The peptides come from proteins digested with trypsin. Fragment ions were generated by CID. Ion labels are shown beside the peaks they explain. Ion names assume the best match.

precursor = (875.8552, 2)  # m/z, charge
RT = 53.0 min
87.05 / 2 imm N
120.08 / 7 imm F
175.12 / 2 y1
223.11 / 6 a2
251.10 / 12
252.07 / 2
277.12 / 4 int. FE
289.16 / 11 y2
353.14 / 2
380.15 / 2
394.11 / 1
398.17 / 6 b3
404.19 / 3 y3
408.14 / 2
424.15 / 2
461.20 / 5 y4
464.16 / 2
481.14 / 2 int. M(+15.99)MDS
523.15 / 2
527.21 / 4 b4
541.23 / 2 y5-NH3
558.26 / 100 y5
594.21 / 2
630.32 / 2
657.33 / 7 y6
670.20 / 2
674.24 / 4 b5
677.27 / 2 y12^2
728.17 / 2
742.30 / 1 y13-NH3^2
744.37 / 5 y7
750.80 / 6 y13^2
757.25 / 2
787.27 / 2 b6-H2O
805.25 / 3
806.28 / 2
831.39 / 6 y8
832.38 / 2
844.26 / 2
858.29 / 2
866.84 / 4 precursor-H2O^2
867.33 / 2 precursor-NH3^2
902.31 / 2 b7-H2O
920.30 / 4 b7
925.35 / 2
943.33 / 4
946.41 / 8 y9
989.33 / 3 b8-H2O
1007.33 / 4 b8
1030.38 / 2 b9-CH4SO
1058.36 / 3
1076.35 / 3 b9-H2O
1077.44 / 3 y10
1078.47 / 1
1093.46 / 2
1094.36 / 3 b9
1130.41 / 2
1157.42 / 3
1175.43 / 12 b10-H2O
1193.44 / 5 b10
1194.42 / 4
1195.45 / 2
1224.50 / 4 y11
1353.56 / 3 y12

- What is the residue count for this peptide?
  Residue count: 15.

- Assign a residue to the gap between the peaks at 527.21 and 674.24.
  gap=147.03; residue=methionine (M) with oxidation; residue mass=147.04

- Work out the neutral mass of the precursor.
  1749.696 Da; that is (m/z − 1.00728) times 2.

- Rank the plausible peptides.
  SYFEM(+15.99)MDSSVPGDNR, fairly high; or SYFEMM(+15.99)DSSVPGDNR, very low